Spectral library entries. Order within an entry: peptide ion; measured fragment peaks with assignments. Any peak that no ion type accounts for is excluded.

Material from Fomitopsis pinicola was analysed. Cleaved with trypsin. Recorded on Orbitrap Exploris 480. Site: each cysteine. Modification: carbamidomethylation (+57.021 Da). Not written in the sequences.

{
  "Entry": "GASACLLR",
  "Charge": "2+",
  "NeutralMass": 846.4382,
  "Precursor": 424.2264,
  "mz": [129.066, 133.043, 175.119, 198.088, 216.099, 288.204, 401.289, 561.316, 632.358, 719.386],
  "intensity": [48, 15, 48, 21, 16, 23, 23, 100, 46, 82],
  "ion": ["b2", "immonium C(cam)", "y1", "b3-H2O", "b3", "y2", "y3", "y4", "y5", "y6"]
}
Assignment confidence: 0.99

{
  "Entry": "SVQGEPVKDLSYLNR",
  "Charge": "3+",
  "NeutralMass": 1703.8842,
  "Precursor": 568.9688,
  "mz": [136.076, 159.113, 175.120, 187.108, 602.836, 652.344, 750.893, 751.390, 765.420, 880.457, 1008.557, 1204.686],
  "intensity": [100, 91, 23, 19, 22, 28, 11, 31, 16, 35, 25, 11],
  "ion": ["immonium Y", "a2", "y1", "b2", "y10^2", "y5", "y13-H2O^2", "y13-NH3^2", "y6", "y7", "y8", "y10"]
}
Assignment confidence: 0.99

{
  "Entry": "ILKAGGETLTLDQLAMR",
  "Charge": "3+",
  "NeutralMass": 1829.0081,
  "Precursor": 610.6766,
  "mz": [175.119, 199.181, 377.196, 490.280, 618.342, 733.370, 752.430, 770.447, 829.413, 846.448, 947.503],
  "intensity": [63, 47, 45, 39, 43, 100, 47, 33, 29, 63, 60],
  "ion": ["y1", "a2", "y3", "y4", "y5", "y6", "b8-H2O", "b8", "y7-NH3", "y7", "y8"]
}
Assignment confidence: 0.99

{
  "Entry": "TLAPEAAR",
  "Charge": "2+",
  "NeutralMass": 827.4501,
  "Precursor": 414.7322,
  "mz": [141.103, 158.092, 169.096, 175.119, 187.144, 199.108, 215.139, 227.104, 229.130, 272.148, 286.177, 298.141, 307.667, 317.193, 369.175, 446.236, 526.265, 543.288, 597.302, 614.325],
  "intensity": [4, 2, 4, 14, 100, 3, 55, 3, 2, 43, 5, 4, 3, 13, 4, 10, 5, 57, 3, 59],
  "ion": ["internal AP-CO", "y1-NH3", "internal AP", "y1", "a2", "internal PE-CO", "b2", "internal PE", "y2-NH3", "y5^2", "b3", "internal APE", "y6^2", "y3", "internal APEA", "y4", "y5-NH3", "y5", "y6-NH3", "y6"]
}
Assignment confidence: 0.99

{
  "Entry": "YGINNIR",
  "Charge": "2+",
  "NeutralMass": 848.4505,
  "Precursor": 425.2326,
  "mz": [136.076, 158.093, 175.119, 193.097, 221.092, 516.291, 629.374, 686.394],
  "intensity": [100, 3, 8, 3, 6, 20, 10, 48],
  "ion": ["immonium Y", "y1-NH3", "y1", "a2", "b2", "y4", "y5", "y6"]
}
Assignment confidence: 0.98